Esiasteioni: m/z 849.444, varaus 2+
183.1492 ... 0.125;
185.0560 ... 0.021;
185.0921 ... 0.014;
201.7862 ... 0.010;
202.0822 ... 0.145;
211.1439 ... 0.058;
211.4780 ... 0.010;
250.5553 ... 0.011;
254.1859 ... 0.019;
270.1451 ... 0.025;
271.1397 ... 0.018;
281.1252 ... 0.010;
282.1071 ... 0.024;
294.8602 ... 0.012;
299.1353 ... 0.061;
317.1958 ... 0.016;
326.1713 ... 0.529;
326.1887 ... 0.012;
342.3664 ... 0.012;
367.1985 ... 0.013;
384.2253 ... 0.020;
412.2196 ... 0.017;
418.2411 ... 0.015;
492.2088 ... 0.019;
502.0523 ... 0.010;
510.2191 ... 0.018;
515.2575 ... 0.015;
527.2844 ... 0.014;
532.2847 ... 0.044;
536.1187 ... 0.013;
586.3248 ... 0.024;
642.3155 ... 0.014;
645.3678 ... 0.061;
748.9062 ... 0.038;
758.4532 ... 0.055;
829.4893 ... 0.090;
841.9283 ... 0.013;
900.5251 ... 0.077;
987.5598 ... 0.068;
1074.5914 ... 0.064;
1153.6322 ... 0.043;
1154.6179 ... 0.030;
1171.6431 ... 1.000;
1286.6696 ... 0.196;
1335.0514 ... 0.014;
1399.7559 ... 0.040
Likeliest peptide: SNPLDPSSAALLNTAAR
P(correct): 99%
Molecular formula: C71H120N22O26; Theoretical neutral mass: 1696.8744 Da; Bonds covered: 13 of 16; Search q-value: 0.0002; Organism: Chlorobaculum tepidum; Precursor neutral mass: 1696.873 Da
Fragment assignments: 317.1958 y3; 418.2411 y4; 532.2847 y5; 645.3678 y6; 758.4532 y7; 829.4893 y8; 900.5251 y9; 987.5598 y10; 1074.5914 y11; 1171.6431 y12; 586.3248 y12²⁺; 1286.6696 y13; 1399.7559 y14; 748.9062 y15²⁺; 202.0822 b2; 299.1353 b3; 412.2196 b4; 515.2575 y5-NH3; 1153.6322 y12-H2O; 1154.6179 y12-NH3; 185.0560 b2-NH3; 281.1252 b3-H2O; 282.1071 b3-NH3; 510.2191 b5-NH3; 271.1397 a3; 384.2253 a4; 183.1492 int. PL-CO; 185.0921 int. PS; 211.1439 int. PL; 326.1713 int. PLD; 527.2844 int. PSSAAL

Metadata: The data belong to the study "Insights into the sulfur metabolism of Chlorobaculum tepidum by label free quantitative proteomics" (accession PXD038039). Source organism: Chlorobaculum tepidum TLS. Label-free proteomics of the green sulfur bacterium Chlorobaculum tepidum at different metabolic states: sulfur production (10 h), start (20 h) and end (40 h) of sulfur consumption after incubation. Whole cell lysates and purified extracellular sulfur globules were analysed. Experimental condition: material: extracellular sulfur globules; time: 20 hours post incubation. Protease for the digest: trypsin. Fragmentation by HCD.